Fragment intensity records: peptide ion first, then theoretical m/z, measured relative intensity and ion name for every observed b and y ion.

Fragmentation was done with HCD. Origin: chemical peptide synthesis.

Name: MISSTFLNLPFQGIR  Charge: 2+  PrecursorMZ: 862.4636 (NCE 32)
175.119 | 0.100 [y(1)]; 245.132 | 0.320 [b(2)]; 332.164 | 0.090 [b(3)]; 345.224 | 0.100 [y(3)]
473.283 | 0.030 [y(4)]; 620.352 | 0.040 [y(5)]; 717.404 | 1.000 [y(6)]; 830.488 | 0.270 [y(7)]
944.531 | 0.660 [y(8)]; 1007.523 | 0.050 [b(9)]; 1057.615 | 0.460 [y(9)]; 1204.684 | 0.320 [y(10)]
1305.731 | 0.120 [y(11)]; 1392.763 | 0.100 [y(12)]; 1479.795 | 0.310 [y(13)]

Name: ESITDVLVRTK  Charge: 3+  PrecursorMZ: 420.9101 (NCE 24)
217.082 | 0.040 [b(2)]; 308.711 | 0.040 [y(5)^2+]; 358.245 | 0.090 [y(6)^2+]; 404.262 | 0.020 [y(3)]
415.758 | 0.280 [y(7)^2+]; 466.282 | 1.000 [y(8)^2+]; 503.330 | 0.070 [y(4)]; 522.824 | 0.190 [y(9)^2+]
566.340 | 0.060 [y(10)^2+]; 616.414 | 0.090 [y(5)]; 715.482 | 0.040 [y(6)]; 830.509 | 0.020 [y(7)]

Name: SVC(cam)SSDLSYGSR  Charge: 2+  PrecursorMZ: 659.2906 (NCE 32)
175.119 | 0.080 [y(1)]; 187.108 | 0.300 [b(2)]; 262.151 | 0.030 [y(2)]; 319.172 | 0.190 [y(3)]
347.138 | 0.170 [b(3)]; 434.170 | 0.020 [b(4)]; 482.236 | 0.230 [y(4)]; 566.240 | 0.190 [y(10)^2+]
569.268 | 0.480 [y(5)]; 636.229 | 0.020 [b(6)]; 682.352 | 0.430 [y(6)]; 797.379 | 0.340 [y(7)]
884.411 | 0.670 [y(8)]; 971.443 | 1.000 [y(9)]; 1131.474 | 0.960 [y(10)]

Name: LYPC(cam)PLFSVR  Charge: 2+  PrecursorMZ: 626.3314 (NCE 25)
277.155 | 0.070 [b(2)]; 439.731 | 0.020 [y(7)^2+]; 488.258 | 1.000 [y(8)^2+]; 569.789 | 0.040 [y(9)^2+]
718.425 | 0.220 [y(6)]; 878.455 | 0.020 [y(7)]; 975.508 | 0.250 [y(8)]

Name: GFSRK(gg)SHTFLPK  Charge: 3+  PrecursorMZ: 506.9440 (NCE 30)
147.113 | 0.130 [y(1)]; 205.097 | 0.020 [b(2)]; 244.166 | 0.400 [y(2)]; 357.250 | 0.030 [y(3)]
371.716 | 0.030 [y(6)^2+]; 389.204 | 0.020 [b(6)^2+]; 415.232 | 0.020 [y(7)^2+]; 448.230 | 0.010 [b(4)]
457.733 | 0.150 [b(7)^2+]; 504.318 | 0.030 [y(4)]; 508.257 | 0.150 [b(8)^2+]; 536.301 | 0.040 [y(8)^2+]
581.791 | 0.430 [b(9)^2+]; 605.366 | 0.080 [y(5)]; 614.352 | 0.020 [y(9)^2+]; 638.333 | 1.000 [b(10)^2+]
657.867 | 0.150 [y(10)^2+]; 686.860 | 0.090 [b(11)^2+]; 690.368 | 0.010 [b(5)]; 731.402 | 0.010 [y(11)^2+]
742.425 | 0.020 [y(6)]; 777.400 | 0.030 [b(6)]; 914.459 | 0.030 [b(7)]; 1015.507 | 0.010 [b(8)]

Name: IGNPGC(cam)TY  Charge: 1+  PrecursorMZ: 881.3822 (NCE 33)
171.113 | 0.020 [b(2)]; 283.129 | 0.060 [y(2)]; 285.156 | 0.120 [b(3)]; 382.208 | 0.020 [b(4)]
439.230 | 0.070 [b(5)]; 443.159 | 0.100 [y(3)]; 500.181 | 0.020 [y(4)]; 597.234 | 1.000 [y(5)]
599.261 | 0.090 [b(6)]; 700.308 | 0.040 [b(7)]; 711.277 | 0.040 [y(6)]